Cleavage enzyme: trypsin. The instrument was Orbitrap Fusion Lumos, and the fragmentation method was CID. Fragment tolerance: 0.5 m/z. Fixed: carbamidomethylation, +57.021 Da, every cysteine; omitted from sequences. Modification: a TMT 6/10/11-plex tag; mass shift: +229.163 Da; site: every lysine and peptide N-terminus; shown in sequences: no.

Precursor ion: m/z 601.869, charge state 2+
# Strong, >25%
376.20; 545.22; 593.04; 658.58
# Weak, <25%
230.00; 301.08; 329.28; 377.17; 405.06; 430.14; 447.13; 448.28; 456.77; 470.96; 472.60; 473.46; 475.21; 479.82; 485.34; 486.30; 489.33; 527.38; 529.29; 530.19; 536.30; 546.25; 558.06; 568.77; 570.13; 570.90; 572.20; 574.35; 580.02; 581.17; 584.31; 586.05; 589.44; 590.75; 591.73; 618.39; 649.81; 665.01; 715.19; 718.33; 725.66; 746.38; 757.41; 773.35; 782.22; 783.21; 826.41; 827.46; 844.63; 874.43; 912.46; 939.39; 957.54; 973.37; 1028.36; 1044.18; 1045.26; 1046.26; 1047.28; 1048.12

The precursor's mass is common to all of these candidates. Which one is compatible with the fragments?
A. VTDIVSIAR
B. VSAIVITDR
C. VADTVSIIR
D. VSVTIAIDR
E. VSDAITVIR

A

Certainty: 99%
Labelled peaks: y6 = 658.58, precursor-H2O^2+ = 593.04, y5 or b3 = 545.22, y8 = 874.43, b8 = 1028.36, b6 = 844.63, b6-H2O = 826.41, b5 = 757.41, a1 = 301.08, b1 = 329.28, y7 = 773.35, b7-H2O = 939.39, b7 = 957.54, b2 = 430.14, b6-H2O iso1 = 827.46